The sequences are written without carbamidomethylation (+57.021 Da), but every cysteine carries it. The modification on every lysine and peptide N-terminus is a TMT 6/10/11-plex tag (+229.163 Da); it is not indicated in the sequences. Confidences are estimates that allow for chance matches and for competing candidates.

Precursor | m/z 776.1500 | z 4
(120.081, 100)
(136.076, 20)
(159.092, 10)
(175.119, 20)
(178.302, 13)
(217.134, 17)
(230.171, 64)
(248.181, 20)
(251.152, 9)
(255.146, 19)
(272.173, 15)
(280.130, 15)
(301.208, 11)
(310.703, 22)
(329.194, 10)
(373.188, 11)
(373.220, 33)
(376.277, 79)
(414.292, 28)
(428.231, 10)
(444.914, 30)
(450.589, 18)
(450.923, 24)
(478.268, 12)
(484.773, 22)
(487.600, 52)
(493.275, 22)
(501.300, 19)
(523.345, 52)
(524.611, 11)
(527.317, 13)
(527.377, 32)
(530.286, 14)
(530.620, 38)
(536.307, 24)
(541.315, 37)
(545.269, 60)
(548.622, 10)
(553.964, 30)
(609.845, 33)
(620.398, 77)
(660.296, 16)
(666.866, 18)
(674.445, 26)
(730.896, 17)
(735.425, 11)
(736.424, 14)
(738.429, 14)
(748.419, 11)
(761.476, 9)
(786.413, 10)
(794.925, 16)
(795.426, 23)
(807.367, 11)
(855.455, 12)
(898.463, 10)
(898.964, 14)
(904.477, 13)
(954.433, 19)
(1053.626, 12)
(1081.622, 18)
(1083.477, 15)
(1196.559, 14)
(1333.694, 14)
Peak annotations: 175.119 (y(1) +R) | 272.173 (y(2) +P) | 373.220 (y(3) +T) | 545.269 (y(5) +GD) | 660.296 (y(6) +D) | 807.367 (y(7) +F) | 954.433 (y(8) +F) | 1083.477 (y(9) +E) | 1196.559 (y(10) +I) | 501.300 (b(2) +RD) | 251.152 (b(2)²⁺) | 855.455 (b(5) +PQE) | 428.231 (b(5)²⁺) | 484.773 (b(6)²⁺ +L) | 1081.622 (b(7) +L) | 541.315 (b(7)²⁺) | 609.845 (b(8)²⁺ +H) | 666.866 (b(9)²⁺ +N) | 444.914 (b(9)³⁺) | 730.896 (b(10)²⁺ +Q) | 487.600 (b(10)³⁺) | 794.925 (b(11)²⁺ +Q) | 530.286 (b(11)³⁺) | 553.964 (b(12)³⁺ +A) | 255.146 (y(2)-NH3) | 786.413 (b(11)-NH3²⁺) | 1053.626 (a(7)) | 493.275 (internal-ELLH) | 120.081 (immonium F) | 230.171 (intact tag) | 795.426 (b(11)²⁺ 13C)
Best candidate: RDPQELLHNQQAFVIEFFDGDTPR [high, 99%]
Formula: C136[13C]4H210N37[15N]O42
Matched intensity: 53%
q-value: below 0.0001
Order not fixed by the main ion series: R1-D2, P3-E5, F13-V14, G20-D21

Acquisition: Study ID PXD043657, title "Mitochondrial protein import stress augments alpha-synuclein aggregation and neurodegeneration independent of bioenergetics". The sample was sourced from Mus musculus. Recorded for this sample: material: spinal cord, Triton X-100 insoluble fraction; extract: 0.5% Triton X-100 insoluble fraction. Protease: trypsin. Measurements were performed with Orbitrap Fusion Lumos as the instrument.